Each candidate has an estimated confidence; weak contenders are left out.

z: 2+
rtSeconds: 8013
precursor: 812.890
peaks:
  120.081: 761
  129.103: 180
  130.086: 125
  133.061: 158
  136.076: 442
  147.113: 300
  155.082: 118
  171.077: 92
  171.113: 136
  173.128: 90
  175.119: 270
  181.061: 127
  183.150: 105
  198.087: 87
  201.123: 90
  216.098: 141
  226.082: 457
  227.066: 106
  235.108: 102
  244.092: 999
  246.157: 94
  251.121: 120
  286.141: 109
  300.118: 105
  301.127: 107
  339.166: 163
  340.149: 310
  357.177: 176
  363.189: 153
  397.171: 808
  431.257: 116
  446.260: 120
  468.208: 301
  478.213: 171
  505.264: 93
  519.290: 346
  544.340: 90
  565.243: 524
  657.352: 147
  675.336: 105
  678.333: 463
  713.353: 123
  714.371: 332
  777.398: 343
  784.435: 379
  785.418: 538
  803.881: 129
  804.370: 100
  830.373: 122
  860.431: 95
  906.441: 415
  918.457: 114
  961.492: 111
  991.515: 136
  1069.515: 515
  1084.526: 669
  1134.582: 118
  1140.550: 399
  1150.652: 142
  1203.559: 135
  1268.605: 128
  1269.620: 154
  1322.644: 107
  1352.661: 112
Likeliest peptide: QDLGAAYEVLSDSEK
Chance of being right: 0.99
Next best: none found
Theoretical neutral mass: 1623.7628 Da | Precursor neutral mass: 1623.765 Da | Order not fixed by the main ion series: Q1-D2, G4-A5, S13-E14
Matched peaks:
  147.113 y1
  363.189 y3
  478.213 y4
  565.243 y5
  678.333 y6
  777.398 y7
  906.441 y8
  1069.515 y9
  1140.550 y10
  1268.605 y12
  244.092 b2
  357.177 b3
  129.103 y1-18
  130.086 y1-17
  226.082 b2-18
  227.066 b2-17
  339.166 b3-18
  340.149 b3-17
  397.171 b4-17
  468.208 b5-17
  830.373 b8-18
  216.098 a2
  803.881 prec-18(2+)
  804.370 prec-17(2+)
  171.113 int. LG
  173.128 int. LS-28
  201.123 int. LS
  235.108 int. AY
  286.141 int. DLG
  505.264 int. YEVL
  136.076 imm. Y

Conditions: The sample was sourced from Homo sapiens. Conditions of this sample: material: colon mucosa biopsy (sigmoid); clinical group: ulcerative colitis (non-inflamed tissue); method: nanoLC C18, Q Exactive Plus, positive DDA, label-free. Which fragmentation method? HCD.